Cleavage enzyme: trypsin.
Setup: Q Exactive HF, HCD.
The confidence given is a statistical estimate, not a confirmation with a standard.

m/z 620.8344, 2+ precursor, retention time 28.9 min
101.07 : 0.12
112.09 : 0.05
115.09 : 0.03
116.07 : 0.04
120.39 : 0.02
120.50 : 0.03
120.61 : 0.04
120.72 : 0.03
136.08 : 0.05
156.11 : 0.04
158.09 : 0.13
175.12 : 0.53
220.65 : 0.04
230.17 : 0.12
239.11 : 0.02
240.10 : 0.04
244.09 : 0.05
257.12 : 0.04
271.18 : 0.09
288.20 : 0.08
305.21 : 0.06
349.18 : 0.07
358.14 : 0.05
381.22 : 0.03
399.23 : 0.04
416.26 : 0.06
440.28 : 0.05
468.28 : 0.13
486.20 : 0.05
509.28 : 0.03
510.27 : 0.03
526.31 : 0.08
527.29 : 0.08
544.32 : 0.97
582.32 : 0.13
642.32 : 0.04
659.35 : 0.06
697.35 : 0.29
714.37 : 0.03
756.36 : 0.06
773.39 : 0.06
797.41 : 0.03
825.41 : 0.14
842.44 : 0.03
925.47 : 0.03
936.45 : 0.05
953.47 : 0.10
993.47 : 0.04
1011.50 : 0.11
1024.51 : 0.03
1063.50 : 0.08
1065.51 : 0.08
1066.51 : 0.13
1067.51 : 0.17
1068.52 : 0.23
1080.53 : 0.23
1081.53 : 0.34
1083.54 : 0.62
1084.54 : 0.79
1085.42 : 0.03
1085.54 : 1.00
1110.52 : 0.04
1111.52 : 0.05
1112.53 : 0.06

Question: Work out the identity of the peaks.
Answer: y1 = 175.12, y2 = 288.20, y3 = 416.26, y4 = 544.32, y5 = 659.35, y6 = 773.39, b1 = 468.28, b2 = 582.32, b3 = 697.35, b4 = 825.41, b5 = 953.47, y1-17 = 158.09, y2-17 = 271.18, y3-17 = 399.23, y4-18 = 526.31, y4-17 = 527.29, y5-17 = 642.32, y6-17 = 756.36, a1 = 440.28, a4 = 797.41, a5 = 925.47, internal NDQ = 358.14, internal NDQQ = 486.20, imm(Q) = 101.07, imm(R-17) = 112.09, imm(Y) = 136.08, whole tag = 305.21

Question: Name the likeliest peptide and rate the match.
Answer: [+304.2071]-YNDQQLR
Confidence in the match: high

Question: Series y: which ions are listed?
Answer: y1, y2, y3, y4, y5 and y6.